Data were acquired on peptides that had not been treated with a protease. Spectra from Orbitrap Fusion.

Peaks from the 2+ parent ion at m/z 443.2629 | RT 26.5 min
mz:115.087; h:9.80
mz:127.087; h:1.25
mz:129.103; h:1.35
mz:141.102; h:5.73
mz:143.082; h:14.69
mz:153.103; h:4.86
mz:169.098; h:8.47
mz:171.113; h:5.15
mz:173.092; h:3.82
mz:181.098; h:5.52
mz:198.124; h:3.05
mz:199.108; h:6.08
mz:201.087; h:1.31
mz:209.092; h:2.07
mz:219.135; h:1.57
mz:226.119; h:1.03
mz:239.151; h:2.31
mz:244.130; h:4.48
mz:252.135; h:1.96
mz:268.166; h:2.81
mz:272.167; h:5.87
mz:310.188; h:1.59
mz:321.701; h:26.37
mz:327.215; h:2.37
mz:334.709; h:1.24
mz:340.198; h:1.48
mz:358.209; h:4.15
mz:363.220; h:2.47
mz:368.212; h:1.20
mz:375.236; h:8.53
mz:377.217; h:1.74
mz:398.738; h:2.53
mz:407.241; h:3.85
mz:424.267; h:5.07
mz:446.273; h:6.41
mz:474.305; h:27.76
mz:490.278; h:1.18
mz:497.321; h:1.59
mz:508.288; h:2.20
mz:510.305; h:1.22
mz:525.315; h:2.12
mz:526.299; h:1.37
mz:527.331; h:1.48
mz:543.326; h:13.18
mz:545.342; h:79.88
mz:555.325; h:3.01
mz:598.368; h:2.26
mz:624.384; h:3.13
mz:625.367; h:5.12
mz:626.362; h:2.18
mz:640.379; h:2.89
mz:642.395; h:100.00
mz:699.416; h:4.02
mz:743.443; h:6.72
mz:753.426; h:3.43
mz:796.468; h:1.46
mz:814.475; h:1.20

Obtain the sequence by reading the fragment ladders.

Precursor m/z 443.2629 at 2+ works out to 884.511 Da neutral mass.

Here is the y series, read from the C-terminus and starting from water plus a proton (19.018):
y2 219.135: +200.117 = a gap that may be L/I + S, or T + V (this step gives no order)
y3 375.236: +156.101 = R
y4 474.305: +99.069 = V
y5 545.342: +71.037 = A
y6 642.395: +97.053 = P
y7 743.443: +101.048 = T
y8 814.475: +71.032 = A
Delta (MH+ - last y): 71.04 = A

b-ion series, N-terminus onward, starting at 1.007 (a proton):
b2 143.082: +142.075 = possibly A + A
b3 244.130: +101.048 = T

These steps get as far as AATPAVR[gap 200.117], leaving the gaps open.

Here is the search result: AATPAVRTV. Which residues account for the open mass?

200.117 Da is TV, whose residues add up to 200.116.
Peptide mass: 884.508 Da (calculated).

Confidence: 99%
Interpreted peaks: 115.09 (a2), 141.10 (internal PA-CO), 143.08 (b2), 169.10 (internal PA), 171.11 (internal AV), 173.09 (internal AT), 181.10 (internal TP-H2O), 199.11 (internal TP), 219.14 (y2), 226.12 (b3-H2O), 244.13 (b3), 268.17 (internal PAV), 321.70 (y6 2+), 327.22 (internal AVR), 358.21 (y3-NH3), 363.22 (y7-H2O 2+), 375.24 (y3), 398.74 (y8-H2O 2+), 424.27 (internal PAVR), 474.31 (y4), 525.32 (internal PAVRT), 527.33 (y5-H2O), 545.34 (y5), 624.38 (y6-H2O), 625.37 (y6-NH3), 642.40 (y6), 743.44 (y7), 796.47 (y8-H2O), 814.48 (y8)